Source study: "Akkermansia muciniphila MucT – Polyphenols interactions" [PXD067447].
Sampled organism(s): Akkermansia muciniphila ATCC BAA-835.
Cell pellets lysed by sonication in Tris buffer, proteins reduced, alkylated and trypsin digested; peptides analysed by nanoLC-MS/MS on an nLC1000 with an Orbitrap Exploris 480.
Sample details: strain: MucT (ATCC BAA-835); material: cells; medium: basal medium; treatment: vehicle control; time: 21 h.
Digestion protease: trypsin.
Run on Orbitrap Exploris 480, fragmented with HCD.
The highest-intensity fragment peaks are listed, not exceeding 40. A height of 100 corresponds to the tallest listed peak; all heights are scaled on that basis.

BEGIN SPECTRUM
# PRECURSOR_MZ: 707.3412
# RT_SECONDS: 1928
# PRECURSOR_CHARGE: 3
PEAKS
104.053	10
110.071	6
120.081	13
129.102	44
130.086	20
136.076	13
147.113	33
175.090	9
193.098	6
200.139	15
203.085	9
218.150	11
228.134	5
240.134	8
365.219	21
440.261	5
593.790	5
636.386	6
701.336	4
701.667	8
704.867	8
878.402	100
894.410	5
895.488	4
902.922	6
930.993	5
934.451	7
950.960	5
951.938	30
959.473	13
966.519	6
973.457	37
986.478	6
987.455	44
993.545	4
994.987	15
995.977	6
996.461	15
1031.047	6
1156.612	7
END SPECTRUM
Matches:
1. MALFREGENYCRLGDFAK, probability 0.90
Mods: none
Molecular formula: C93H142N26O27S2
Mass error: +1.8 ppm
Matched intensity: 77%
Bonds covered: 7 of 17
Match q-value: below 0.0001
Source protein: Tetratricopeptide TPR_2 repeat protein (Amuc_0544, B2UP12)
Position in protein: 116-133
Species: Akkermansia muciniphila
Observed mass: 2119.002 Da
Order not fixed by the main ion series: F4-E8, N9-D15
Labelled peaks: b15^2+ at 878.402, b17^2+ at 987.455, y1-H2O at 129.102, y1 at 147.113, b16^2+ at 951.938, y3 at 365.219, y1-NH3 at 130.086, y17^2+ at 994.987, y2-H2O at 200.139, imm F at 120.081, y16^2+ at 959.473, imm Y at 136.076, y2 at 218.150, imm M at 104.053, b2 at 203.085, a2 at 175.090, parent-NH3^3+ at 701.667, b8 at 934.451, y15^2+ at 902.922, y17-NH3^2+ at 986.478, y16-NH3^2+ at 950.960, y10^2+ at 593.790, y15-NH3^2+ at 894.410, parent-H2O^3+ at 701.336